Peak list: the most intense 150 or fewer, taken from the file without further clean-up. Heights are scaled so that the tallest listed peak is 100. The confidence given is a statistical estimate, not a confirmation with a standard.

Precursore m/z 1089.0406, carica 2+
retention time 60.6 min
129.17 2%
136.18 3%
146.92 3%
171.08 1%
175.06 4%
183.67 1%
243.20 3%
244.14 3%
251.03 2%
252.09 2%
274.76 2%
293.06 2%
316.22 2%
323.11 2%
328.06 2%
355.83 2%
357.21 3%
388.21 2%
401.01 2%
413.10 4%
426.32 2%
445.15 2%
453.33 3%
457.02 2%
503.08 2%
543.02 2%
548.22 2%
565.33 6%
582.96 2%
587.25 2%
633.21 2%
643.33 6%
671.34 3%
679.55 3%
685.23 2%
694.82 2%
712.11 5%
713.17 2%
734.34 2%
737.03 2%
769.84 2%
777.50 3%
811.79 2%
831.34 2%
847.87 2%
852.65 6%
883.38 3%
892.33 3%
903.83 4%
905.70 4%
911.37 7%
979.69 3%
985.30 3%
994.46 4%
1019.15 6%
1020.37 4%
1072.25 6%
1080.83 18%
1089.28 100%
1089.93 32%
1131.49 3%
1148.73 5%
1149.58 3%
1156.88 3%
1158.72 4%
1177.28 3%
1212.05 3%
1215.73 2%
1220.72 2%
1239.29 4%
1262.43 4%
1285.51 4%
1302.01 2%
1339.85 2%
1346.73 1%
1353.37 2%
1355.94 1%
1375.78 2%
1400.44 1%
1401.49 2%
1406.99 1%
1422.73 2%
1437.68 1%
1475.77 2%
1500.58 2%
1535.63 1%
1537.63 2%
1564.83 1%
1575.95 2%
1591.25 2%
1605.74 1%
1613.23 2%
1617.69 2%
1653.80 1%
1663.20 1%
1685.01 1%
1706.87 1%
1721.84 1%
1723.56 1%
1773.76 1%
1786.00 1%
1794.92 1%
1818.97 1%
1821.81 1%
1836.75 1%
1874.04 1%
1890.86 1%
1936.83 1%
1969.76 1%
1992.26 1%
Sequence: (ac)-AELGLNDHHQNEVINYIR
Chance of being right: 99%
Modifications: acetylation on the N-terminus
Formula: C94H145N29O31
Precursor mass error: +0.2 ppm
Matched intensity: 22%
Residues whose order the peaks leave open: A1-E2, L5-N6, Q10-E12, V13-I14, N15-I17
Matched peaks:
136.18: immonium Y
175.06: y1
243.20: b2
328.06: a3
413.10: b4
548.22: y4-NH3
565.33: y4
643.33: y10++
712.11: y11++
777.50: y6
892.33: b8
911.37: y15++
1080.83: p-NH3++
1131.49: y9-NH3
1148.73: y9
1149.58: y9 iso1
1285.51: y10
1400.44: b12
1422.73: y11
1537.63: y12
1821.81: y15

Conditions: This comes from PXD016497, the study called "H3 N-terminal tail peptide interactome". Taxon: Xenopus laevis. Conditions of this sample: material: egg extract; extract: biotinylated H3.3 N-terminal tail peptide pull-down, streptavidin beads. Protein cleavage by trypsin. For these measurements the instrument was Orbitrap Fusion and fragmentation was done by HCD. Fragment tolerance: 0.5 m/z.